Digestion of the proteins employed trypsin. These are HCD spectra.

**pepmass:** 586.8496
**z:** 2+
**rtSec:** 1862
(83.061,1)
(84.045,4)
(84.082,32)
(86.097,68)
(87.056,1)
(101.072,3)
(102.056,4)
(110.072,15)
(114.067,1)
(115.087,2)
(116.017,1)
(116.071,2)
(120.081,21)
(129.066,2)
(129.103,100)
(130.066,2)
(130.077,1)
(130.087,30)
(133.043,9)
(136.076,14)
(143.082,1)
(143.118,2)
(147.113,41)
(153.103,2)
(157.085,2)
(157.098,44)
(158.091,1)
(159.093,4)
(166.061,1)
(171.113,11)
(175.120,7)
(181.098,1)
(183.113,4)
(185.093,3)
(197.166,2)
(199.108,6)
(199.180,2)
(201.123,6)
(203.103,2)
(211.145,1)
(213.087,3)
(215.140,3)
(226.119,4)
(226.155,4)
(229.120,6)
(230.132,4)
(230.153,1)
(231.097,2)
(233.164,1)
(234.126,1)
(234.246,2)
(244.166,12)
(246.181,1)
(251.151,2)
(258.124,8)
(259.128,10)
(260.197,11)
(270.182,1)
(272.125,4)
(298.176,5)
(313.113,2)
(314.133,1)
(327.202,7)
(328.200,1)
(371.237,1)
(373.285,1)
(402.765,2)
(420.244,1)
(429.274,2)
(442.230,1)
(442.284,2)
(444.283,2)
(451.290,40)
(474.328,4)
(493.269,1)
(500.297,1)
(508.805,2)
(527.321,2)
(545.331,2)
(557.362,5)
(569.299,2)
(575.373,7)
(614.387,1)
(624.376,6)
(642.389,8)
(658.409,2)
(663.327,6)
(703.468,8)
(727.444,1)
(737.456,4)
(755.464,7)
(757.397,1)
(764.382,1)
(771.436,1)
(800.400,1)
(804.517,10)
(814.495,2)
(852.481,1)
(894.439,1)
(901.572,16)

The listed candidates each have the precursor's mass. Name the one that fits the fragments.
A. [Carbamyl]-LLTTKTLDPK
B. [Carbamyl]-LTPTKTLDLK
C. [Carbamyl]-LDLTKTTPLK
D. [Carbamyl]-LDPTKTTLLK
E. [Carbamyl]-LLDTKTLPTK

D: [Carbamyl]-LDPTKTTLLK.

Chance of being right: 0.99
Annotation: y1 = 147.11, y2 = 260.20, y3 = 373.29, y4 = 474.33, y5 = 575.37, y6 = 703.47, y7 = 804.52, y7++ = 402.77, y8 = 901.57, y8++ = 451.29, y9++ = 508.81, b1 = 157.10, b2 = 272.13, y1-NH3 = 130.09, y5-H2O = 557.36, y8-H2O++ = 442.28, y9-NH3++ = 500.30, a1 = 129.10, internal PT-CO = 171.11, internal PT-H2O = 181.10, internal DP-CO = 185.09, internal PT = 199.11, internal TT = 203.10, internal DP = 213.09, internal TL = 215.14, internal DPT = 314.13, internal PTK = 327.20, internal TTLL = 429.27, internal DPTK = 442.23, internal KTTL = 444.28, Imm-K-NH3 = 84.08, Imm-L/I = 86.10